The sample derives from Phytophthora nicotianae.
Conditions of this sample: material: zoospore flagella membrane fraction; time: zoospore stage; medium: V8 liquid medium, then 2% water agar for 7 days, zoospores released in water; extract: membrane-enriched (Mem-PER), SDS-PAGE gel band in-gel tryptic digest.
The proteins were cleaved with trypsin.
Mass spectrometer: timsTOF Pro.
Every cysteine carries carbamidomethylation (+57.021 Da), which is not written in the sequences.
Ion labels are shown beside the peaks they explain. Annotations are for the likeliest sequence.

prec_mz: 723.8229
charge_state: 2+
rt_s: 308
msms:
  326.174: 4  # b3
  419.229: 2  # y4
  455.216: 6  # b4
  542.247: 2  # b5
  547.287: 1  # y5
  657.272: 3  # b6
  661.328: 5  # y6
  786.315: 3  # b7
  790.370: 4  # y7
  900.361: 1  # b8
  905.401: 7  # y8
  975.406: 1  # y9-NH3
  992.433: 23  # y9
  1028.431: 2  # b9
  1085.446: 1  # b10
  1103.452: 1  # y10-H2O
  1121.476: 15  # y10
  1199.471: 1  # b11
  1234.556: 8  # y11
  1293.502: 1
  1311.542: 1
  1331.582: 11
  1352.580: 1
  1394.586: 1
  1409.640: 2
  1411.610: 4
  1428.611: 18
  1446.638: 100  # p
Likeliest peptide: DPLESDENQGNTK (almost certain)
Error: +2.9 ppm
Neutral mass: 1445.631 Da
Order not fixed by the main ion series: D1-P2, T12-K13